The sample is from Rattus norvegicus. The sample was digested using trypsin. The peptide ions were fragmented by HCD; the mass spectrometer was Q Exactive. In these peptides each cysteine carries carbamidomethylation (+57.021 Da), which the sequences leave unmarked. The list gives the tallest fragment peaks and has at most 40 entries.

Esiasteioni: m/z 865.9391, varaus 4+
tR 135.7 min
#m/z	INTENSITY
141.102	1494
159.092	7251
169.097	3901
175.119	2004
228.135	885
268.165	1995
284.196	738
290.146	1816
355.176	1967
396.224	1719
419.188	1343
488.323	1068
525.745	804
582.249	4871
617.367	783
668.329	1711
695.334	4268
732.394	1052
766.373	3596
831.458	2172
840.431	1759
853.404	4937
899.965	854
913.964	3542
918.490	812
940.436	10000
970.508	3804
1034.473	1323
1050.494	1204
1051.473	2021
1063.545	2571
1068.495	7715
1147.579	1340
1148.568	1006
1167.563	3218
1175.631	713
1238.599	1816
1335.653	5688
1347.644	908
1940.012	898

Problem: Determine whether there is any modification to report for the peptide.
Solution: Nope.

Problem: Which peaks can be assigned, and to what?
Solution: 175.119 = y1, 290.146 = y2, 419.188 = y3, 582.249 = y4, 695.334 = y5, 766.373 = y6, 853.404 = y7, 940.436 = y8, 1068.495 = y9, 1167.563 = y10, 1238.599 = y11, 1335.653 = y12, 668.329 = y12^2, 488.323 = b4, 617.367 = b5, 732.394 = b6, 831.458 = b7, 918.490 = b8, 1175.631 = b10, 840.431 = b14^2, 913.964 = b15^2, 1940.012 = b16, 970.508 = b16^2, 1063.545 = b17^2, 1050.494 = y9-18, 1051.473 = y9-17, 525.745 = y9-18^2, 141.102 = PA-28 internal, 169.097 = PA internal, 228.135 = VQ internal, 268.165 = PAV internal, 355.176 = WPA internal, 396.224 = PAVQ internal, 159.092 = immonium W

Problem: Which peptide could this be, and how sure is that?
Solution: KVFIEDVSKEFVEEFIWPAVQSSALYEDR
Confidence: high, 99%
Next best: nothing close